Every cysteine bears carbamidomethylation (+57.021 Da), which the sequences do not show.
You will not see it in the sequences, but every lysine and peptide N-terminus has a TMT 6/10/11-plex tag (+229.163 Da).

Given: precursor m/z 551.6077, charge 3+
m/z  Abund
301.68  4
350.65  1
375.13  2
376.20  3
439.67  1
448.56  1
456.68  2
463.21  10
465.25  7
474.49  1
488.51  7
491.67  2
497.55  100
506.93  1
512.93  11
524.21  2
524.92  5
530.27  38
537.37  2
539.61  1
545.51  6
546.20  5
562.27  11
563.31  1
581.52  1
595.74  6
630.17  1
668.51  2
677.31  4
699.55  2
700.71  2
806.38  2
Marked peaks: 301.68 -> b3-H3PO4 2+, 375.13 -> b4-H3PO4 2+, 376.20 -> y1, 463.21 -> y2, 488.51 -> b5 2+, 497.55 -> b6-H3PO4 2+, 562.27 -> y3, 563.31 -> y3 isotope, 595.74 -> b7 2+, 677.31 -> y4, 806.38 -> y5
Peptide candidates:
1. RFS[Phospho]M[Oxidation]EDVSK - 99%
Mods: phosphorylation on S3 and oxidation on M4; Molecular formula: C62[13C]8H116N15[15N]2O24PS; Theoretical neutral mass: 1651.8047 Da; Precursor mass error: -2.0 ppm; Share of listed intensity explained: 61%; Bonds covered: 5 of 8; Protein: Cyclin-dependent kinase 18 (CDK18, Q07002)

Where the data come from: Taxonomy: Homo sapiens. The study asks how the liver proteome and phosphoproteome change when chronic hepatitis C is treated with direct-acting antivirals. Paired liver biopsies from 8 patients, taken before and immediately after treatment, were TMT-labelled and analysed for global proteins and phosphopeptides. Recorded for this sample: material: liver biopsy; clinical group: chronic hepatitis C virus infection; treatment: before and after direct-acting antiviral therapy mixed in TMT plex. Instrument used: Orbitrap Fusion. Fragment tolerance: 0.5 m/z.